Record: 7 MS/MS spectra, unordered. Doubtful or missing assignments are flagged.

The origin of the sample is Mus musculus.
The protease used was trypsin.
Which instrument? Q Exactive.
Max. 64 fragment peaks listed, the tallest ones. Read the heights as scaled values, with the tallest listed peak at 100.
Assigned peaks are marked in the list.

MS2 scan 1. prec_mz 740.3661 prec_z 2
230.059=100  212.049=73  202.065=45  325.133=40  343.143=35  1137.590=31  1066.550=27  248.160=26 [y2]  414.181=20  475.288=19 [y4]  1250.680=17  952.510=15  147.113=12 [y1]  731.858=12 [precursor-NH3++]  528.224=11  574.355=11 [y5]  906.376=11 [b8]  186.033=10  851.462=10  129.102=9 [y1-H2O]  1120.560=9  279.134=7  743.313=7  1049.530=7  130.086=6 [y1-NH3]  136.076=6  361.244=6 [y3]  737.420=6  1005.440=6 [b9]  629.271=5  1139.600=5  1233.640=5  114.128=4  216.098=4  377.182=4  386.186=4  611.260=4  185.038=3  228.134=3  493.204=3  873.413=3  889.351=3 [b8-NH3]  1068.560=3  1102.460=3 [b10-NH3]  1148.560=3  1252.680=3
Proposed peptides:
- TESPSQEFVNITK 65%

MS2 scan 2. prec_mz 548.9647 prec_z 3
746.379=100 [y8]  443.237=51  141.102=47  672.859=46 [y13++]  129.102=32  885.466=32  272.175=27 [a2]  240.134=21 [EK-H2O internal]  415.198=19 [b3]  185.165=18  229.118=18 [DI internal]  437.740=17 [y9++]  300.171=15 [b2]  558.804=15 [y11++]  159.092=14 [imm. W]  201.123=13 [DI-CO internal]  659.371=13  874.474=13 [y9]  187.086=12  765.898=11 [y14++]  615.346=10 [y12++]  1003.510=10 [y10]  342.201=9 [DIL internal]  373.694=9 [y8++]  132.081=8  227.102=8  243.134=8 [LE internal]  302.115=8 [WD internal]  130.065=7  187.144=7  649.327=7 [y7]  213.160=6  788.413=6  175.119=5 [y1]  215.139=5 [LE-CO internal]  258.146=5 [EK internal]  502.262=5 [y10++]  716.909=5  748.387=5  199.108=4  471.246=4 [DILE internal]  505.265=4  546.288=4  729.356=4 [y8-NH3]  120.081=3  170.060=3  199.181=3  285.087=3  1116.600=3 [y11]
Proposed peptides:
- LWDILEKPGSSTAAR selected as M+1 99%
Bond coverage: 9 of 14

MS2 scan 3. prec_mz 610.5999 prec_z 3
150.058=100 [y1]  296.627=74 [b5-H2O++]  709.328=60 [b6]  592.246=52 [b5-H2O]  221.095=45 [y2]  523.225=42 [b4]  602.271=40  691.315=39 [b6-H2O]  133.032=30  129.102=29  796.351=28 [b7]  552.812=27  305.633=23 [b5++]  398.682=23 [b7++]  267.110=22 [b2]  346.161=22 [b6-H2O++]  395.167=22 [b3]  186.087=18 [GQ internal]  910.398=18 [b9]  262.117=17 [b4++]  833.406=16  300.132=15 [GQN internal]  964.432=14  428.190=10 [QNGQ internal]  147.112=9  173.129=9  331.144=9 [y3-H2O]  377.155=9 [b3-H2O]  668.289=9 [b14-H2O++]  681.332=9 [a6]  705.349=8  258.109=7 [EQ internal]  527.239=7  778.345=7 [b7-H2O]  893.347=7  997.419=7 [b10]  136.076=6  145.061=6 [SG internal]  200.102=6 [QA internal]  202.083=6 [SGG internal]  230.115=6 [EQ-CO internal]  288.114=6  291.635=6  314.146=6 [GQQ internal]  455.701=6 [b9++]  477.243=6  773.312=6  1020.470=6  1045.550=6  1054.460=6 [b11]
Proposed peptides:
- HEQQSVSGGSGQNGQQAM 99%
Precursor mass error: +1.1 ppm
Bond coverage: 11 of 17
Specificity: one end was not made by the enzyme

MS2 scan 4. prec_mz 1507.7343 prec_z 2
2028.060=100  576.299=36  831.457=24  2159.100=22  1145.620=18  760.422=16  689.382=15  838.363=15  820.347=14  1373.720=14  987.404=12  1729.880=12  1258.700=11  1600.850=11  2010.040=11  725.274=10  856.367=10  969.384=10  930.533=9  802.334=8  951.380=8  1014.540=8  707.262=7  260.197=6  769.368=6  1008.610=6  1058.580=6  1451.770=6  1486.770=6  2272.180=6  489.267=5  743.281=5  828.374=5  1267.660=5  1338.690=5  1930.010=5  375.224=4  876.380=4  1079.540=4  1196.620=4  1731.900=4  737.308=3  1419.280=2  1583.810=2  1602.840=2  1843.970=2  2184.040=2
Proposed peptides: unassigned

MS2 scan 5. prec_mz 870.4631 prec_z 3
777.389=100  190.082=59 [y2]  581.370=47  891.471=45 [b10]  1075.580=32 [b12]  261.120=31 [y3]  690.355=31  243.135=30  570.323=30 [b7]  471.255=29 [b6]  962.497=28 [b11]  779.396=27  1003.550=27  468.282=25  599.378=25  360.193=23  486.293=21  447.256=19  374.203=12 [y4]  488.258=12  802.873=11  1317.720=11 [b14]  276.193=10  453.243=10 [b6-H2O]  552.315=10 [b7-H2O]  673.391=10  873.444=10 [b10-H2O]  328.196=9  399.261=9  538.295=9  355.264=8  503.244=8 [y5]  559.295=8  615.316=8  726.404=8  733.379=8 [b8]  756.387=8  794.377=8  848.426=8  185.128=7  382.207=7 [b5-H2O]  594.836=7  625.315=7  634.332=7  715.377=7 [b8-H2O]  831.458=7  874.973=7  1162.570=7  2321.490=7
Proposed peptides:
- VGATAAVYSAAILEYLTAEVLELAGN 90%
Precursor mass error: +1.5 ppm
Bond coverage: 11 of 25
Specificity: one end was not made by the enzyme

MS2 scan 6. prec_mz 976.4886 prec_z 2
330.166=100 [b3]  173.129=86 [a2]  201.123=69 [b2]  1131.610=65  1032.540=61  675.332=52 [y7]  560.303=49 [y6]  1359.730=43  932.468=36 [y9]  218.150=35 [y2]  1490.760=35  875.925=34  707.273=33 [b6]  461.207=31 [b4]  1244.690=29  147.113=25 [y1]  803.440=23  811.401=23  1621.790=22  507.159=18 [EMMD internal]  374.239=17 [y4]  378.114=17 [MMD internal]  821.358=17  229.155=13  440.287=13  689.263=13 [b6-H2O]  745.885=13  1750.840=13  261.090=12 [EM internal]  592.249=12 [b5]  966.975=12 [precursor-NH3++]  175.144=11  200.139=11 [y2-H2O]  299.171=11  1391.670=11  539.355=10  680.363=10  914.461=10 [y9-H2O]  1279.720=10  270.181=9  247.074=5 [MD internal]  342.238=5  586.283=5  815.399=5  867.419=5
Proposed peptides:
- SIEMMDIVVEKN[Deamidated]GEGVAK selected as M+2 90%
Bond coverage: 11 of 17

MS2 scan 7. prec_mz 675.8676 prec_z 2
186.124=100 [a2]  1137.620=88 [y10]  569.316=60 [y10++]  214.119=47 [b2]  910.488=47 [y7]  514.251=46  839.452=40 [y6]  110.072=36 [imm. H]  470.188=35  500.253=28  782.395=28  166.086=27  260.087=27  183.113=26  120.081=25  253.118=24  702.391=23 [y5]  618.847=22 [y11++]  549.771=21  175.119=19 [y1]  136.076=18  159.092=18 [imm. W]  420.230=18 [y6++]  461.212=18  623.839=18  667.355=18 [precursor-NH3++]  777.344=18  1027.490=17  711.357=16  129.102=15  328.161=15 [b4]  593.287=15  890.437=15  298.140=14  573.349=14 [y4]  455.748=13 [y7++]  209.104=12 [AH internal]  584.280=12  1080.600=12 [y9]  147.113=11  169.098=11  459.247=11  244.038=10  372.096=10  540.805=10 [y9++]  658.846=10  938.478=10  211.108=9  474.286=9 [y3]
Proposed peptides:
- NVGGLAHEVLWR 99%
Precursor mass error: +0.2 ppm
Bond coverage: 10 of 11
Specificity: one end was not made by the enzyme